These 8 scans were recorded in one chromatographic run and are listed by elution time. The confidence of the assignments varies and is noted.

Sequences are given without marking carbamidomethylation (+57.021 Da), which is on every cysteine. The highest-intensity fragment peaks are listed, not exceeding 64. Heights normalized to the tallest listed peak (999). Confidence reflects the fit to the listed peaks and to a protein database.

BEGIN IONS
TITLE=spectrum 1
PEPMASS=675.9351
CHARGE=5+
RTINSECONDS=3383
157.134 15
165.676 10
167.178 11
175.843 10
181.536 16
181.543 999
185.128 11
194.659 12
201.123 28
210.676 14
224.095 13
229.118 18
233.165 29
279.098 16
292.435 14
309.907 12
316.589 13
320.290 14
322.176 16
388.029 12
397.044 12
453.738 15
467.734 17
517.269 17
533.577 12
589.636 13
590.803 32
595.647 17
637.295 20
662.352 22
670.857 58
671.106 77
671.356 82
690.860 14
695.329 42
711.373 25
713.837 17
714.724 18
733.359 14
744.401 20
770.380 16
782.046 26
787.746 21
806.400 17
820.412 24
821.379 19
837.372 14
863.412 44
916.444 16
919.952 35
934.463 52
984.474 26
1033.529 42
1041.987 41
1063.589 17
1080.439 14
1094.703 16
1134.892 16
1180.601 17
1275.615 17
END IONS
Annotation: 467.73 -> b9^2+ | 517.27 -> b10^2+ | 590.80 -> b11^2+ | 637.30 -> b6 | 713.84 -> y13^2+ | 770.38 -> y14^2+ | 821.38 -> b8 | 863.41 -> y16^2+ | 916.44 -> b9-H2O | 919.95 -> y17^2+ | 934.46 -> b9 | 984.47 -> y18^2+ | 1033.53 -> b10 | 1041.99 -> y19^2+ | 1180.60 -> b11
Candidate sequences:
1. VAEEHAPSIVFIDEIDAIGTKRYDSNSGGER 0.90
Share of listed intensity explained: 18%

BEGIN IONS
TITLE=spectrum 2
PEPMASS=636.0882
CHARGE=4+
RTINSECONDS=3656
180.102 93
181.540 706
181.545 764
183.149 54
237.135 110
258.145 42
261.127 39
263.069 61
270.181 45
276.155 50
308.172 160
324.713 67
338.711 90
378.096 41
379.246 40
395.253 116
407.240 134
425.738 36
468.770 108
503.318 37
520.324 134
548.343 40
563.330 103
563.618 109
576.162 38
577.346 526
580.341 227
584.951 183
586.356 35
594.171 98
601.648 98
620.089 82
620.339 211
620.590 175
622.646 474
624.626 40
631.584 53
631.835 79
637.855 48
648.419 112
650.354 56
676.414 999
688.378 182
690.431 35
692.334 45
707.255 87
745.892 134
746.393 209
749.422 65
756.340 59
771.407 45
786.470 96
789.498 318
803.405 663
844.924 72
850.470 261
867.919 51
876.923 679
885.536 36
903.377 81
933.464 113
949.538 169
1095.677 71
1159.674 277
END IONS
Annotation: 237.14 -> b2 | 258.15 -> y2-H2O | 261.13 -> internal-LM[+15.9949] | 263.07 -> internal-M[+15.9949]D | 270.18 -> internal-VIG | 276.16 -> y2 | 308.17 -> b3 | 338.71 -> b7^2+ | 378.10 -> internal-M[+15.9949]DD | 379.25 -> a4 | 395.25 -> b8^2+ | 407.24 -> b4 | 425.74 -> y7^2+ | 468.77 -> b9^2+ | 503.32 -> y4 | 520.32 -> b5 | 548.34 -> y10-CH4SO^2+ | 577.35 -> b6 | 580.34 -> y10^2+ | 584.95 -> y15^3+ | 586.36 -> y5-CH4SO | 620.09 -> prec-CH4SO^4+ | 620.34 -> prec-CH4SO^4+ M+1 | 620.59 -> prec-CH4SO^4+ M+2 | 622.65 -> y16^3+ | 631.58 -> prec-H2O^4+ | 631.84 -> prec-NH3^4+ | 637.86 -> y11^2+ | 648.42 -> a7 | 650.35 -> y5 | 676.41 -> b7 | 688.38 -> y12^2+ | 745.89 -> y13^2+ | 746.39 -> y13^2+ M+1 | 749.42 -> y6 | 771.41 -> y14-CH4SO^2+ | 786.47 -> y7-CH4SO | 789.50 -> b8 | 803.41 -> y14^2+ | 844.92 -> y15-CH4SO^2+ | 850.47 -> y7 | 867.92 -> y15-H2O^2+ | 876.92 -> y15^2+ | 885.54 -> y8-CH4SO | 933.46 -> y16^2+ | 949.54 -> y8 | 1095.68 -> y10-CH4SO | 1159.67 -> y10
Candidate sequences:
1. VHAVIGVLM[+15.9949]DDTDPLVTVM[+15.9949]KVEK 0.99
Share of listed intensity explained: 76%

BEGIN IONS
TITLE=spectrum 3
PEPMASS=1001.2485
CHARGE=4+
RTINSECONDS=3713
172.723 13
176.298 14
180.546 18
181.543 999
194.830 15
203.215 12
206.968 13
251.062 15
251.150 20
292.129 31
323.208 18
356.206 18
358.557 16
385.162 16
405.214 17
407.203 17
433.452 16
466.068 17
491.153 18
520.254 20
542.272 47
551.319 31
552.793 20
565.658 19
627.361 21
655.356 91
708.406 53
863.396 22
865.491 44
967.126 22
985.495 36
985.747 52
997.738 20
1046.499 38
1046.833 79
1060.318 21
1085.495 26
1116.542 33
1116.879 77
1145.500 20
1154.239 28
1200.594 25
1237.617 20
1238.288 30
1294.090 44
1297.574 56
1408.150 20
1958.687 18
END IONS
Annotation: 292.13 -> b2 | 323.21 -> internal-PPK | 405.21 -> b3 | 520.25 -> y5 | 542.27 -> b4 | 551.32 -> internal-PPKID | 627.36 -> a5 | 655.36 -> b5 | 708.41 -> b12^2+ | 865.49 -> b7 | 1046.50 -> y28^3+ | 1046.83 -> y28^3+ M+1 | 1085.50 -> y10 | 1116.54 -> y30^3+ | 1116.88 -> y30^3+ M+1 | 1145.50 -> y20^2+ | 1154.24 -> y31^3+ | 1237.62 -> y33^3+ | 1294.09 -> y23^2+ | 1297.57 -> y12 | 1408.15 -> y25^2+
Candidate sequences:
1. YQIHIPLPPKIDPTVTMM[+15.9949]QVEEKPDVTYSDVGGCK 0.45
2. YQIHIPLPPKIDPTVTM[+15.9949]MQVEEKPDVTYSDVGGCK 0.45
Same sequence; the site is what is uncertain.

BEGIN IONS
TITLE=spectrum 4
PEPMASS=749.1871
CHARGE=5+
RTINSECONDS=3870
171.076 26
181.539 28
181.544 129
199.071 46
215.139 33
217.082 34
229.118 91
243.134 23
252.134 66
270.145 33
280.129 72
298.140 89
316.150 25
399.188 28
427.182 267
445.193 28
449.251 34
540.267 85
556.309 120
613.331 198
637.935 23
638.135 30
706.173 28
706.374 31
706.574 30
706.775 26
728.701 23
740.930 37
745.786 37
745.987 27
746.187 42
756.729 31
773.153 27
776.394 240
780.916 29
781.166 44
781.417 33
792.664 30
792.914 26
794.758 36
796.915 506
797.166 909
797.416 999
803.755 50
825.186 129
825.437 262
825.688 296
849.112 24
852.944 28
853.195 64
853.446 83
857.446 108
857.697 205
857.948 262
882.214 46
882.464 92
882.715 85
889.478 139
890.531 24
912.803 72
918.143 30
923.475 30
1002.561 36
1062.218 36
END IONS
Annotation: 199.07 -> b2-H2O | 217.08 -> b2 | 252.13 -> internal-GPP | 270.15 -> y6-NH3^2+ | 298.14 -> b3-H2O | 316.15 -> b3 | 427.18 -> b4-H2O | 445.19 -> b4 | 449.25 -> internal-PLTH | 540.27 -> b5-H2O | 556.31 -> y6 | 613.33 -> y7 | 740.93 -> y15^2+ | 745.79 -> prec-NH3^5+ | 745.99 -> prec-NH3^5+ M+1 | 746.19 -> prec-NH3^5+ M+2 | 776.39 -> y8 | 889.48 -> y9 | 912.80 -> y25^3+ | 1002.56 -> y10 | 1062.22 -> y29^3+
Candidate sequences:
1. ESVELPLTHPEYYEEM[+15.9949]GIKPPKGVILYGPPGTGK 0.90
Share of listed intensity explained: 25%

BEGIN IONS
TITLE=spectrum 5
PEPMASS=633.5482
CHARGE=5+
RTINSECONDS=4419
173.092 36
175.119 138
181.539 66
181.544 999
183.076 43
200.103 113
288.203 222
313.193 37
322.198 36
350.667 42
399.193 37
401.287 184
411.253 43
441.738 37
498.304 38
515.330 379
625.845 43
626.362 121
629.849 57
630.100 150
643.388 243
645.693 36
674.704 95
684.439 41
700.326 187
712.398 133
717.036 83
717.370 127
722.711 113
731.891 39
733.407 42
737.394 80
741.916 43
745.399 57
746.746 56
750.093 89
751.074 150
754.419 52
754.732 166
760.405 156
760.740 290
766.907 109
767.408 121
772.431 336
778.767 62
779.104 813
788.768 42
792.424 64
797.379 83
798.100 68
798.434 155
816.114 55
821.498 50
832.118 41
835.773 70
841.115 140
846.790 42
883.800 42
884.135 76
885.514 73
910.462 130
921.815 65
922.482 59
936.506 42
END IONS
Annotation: 173.09 -> a2 | 175.12 -> y1 | 183.08 -> b2-H2O | 288.20 -> y2 | 322.20 -> y5^2+ | 350.67 -> b6^2+ | 399.19 -> b7^2+ | 401.29 -> y3 | 498.30 -> y4-NH3 | 515.33 -> y4 | 626.36 -> y5-NH3 | 643.39 -> y5 | 700.33 -> b6 | 722.71 -> b19^3+ | 754.42 -> y6-H2O | 760.41 -> b20^3+ | 760.74 -> b20^3+ M+1 | 766.91 -> b14^2+ | 767.41 -> b14^2+ M+1 | 772.43 -> y6 | 797.38 -> b7 | 798.10 -> b21^3+ | 798.43 -> b21^3+ M+1 | 841.12 -> b22^3+ | 883.80 -> b23^3+ | 884.14 -> b23^3+ M+1 | 885.51 -> y7 | 910.46 -> b8 | 921.82 -> b24^3+
Candidate sequences:
1. AELRDDPIISTHLAKLYDNLLEQNLIR 0.90
Share of listed intensity explained: 47%

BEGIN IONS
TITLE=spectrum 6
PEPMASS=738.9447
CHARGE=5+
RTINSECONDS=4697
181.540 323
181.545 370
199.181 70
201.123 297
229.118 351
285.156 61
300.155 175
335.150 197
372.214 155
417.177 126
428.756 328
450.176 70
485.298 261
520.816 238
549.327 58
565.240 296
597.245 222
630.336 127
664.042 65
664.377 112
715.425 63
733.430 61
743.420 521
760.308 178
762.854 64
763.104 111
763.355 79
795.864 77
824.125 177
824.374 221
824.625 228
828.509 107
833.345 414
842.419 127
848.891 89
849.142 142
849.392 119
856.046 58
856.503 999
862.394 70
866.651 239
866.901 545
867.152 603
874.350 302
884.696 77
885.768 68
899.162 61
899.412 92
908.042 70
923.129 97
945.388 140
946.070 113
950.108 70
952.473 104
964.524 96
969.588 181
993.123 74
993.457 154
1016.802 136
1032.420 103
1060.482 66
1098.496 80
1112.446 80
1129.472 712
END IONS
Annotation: 335.15 -> y2 | 372.21 -> b7^2+ | 428.76 -> b8^2+ | 450.18 -> y3 | 485.30 -> b9^2+ | 520.82 -> b10^2+ | 549.33 -> b11^2+ | 565.24 -> y9^2+ | 597.25 -> y4 | 630.34 -> b6 | 715.43 -> a7 | 743.42 -> b7 | 760.31 -> y5 | 828.51 -> a8 | 833.35 -> y13^2+ | 856.50 -> b8 | 874.35 -> y6 | 908.04 -> y23^3+ | 945.39 -> y7 | 969.59 -> b9 | 1032.42 -> y8 | 1112.45 -> y9-NH3 | 1129.47 -> y9
Candidate sequences:
1. RPYGVGLLIAGYDDMGPHIFQTCPSANYFDCR 0.90
Share of listed intensity explained: 48%

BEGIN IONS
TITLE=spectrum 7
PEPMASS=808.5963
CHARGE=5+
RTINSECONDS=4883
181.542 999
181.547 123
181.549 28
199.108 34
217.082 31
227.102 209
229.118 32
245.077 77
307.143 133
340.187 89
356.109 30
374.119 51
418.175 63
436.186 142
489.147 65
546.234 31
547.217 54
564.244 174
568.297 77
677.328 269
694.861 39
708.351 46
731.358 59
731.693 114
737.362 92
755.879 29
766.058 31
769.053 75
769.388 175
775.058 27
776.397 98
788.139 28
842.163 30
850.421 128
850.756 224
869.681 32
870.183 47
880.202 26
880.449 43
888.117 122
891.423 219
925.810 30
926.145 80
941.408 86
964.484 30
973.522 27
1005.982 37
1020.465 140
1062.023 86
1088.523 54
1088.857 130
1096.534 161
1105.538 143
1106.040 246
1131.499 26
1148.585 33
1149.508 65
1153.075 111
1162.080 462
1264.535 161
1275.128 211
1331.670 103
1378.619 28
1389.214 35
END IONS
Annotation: 199.11 -> internal-PE-CO | 217.08 -> internal-DT | 227.10 -> internal-PE | 229.12 -> internal-DL | 245.08 -> internal-ED | 307.14 -> y2 | 340.19 -> internal-LPE | 356.11 -> internal-DEE-H2O | 374.12 -> internal-DEE | 418.18 -> y3-H2O | 436.19 -> y3 | 489.15 -> internal-DEED | 546.23 -> y4-H2O | 547.22 -> y4-NH3 | 564.24 -> y4 | 568.30 -> internal-PELLD | 677.33 -> y5 | 708.35 -> b18^3+ | 737.36 -> b19^3+ | 775.06 -> b20^3+ | 776.40 -> y6 | 850.42 -> b22^3+ | 850.76 -> b22^3+ M+1 | 888.12 -> b23^3+ | 891.42 -> y7 | 925.81 -> b24^3+ | 926.15 -> b24^3+ M+1 | 1020.47 -> y8 | 1062.02 -> b18^2+ | 1088.52 -> b28^3+ | 1088.86 -> b28^3+ M+1 | 1096.53 -> b19-H2O^2+ | 1105.54 -> b19^2+ | 1106.04 -> b19^2+ M+1 | 1131.50 -> y9-H2O | 1149.51 -> y9 | 1153.08 -> b20-H2O^2+ | 1162.08 -> b20^2+ | 1264.54 -> y10 | 1275.13 -> b22^2+ | 1331.67 -> b23^2+
Candidate sequences:
1. FDLHTSSHLDTLLEREDLSLPELLDEEDVLQECK 0.90
Share of listed intensity explained: 69%

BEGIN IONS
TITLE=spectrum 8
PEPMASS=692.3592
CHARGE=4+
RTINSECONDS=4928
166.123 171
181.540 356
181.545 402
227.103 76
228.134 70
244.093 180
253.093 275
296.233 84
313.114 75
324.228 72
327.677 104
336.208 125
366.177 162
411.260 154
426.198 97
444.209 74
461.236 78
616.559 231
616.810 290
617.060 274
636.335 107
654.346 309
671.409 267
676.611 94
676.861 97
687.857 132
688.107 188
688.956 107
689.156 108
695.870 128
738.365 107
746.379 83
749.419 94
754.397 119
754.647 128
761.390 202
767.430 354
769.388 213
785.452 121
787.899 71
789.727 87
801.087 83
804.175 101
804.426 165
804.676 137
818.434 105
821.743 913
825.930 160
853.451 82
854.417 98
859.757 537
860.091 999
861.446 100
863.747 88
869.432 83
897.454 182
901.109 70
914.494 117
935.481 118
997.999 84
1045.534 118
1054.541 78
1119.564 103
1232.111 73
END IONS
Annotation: 253.09 -> b2 | 336.21 -> y6^2+ | 366.18 -> b3 | 671.41 -> y6 | 687.86 -> prec-H2O^4+ | 688.11 -> prec-NH3^4+ | 695.87 -> b12^2+ | 769.39 -> b13^2+ | 785.45 -> y7 | 801.09 -> y21^3+ | 825.93 -> b14^2+ | 861.45 -> b15^2+ | 914.49 -> y8 | 1045.53 -> y9
Candidate sequences:
1. DHIIDDALVRLEM[+15.9949]IAMENPADLKK 0.90
Share of listed intensity explained: 20%

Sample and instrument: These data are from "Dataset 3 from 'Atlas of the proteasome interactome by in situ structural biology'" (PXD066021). The sample derives from Homo sapiens. Sample details: strain: HCT116; material: cells; genotype: RPN11 biotin-TEV tagged knock-in; treatment: in situ SDA UV crosslinking. Proteolysis was carried out with trypsin. Acquisition was done on Orbitrap Eclipse.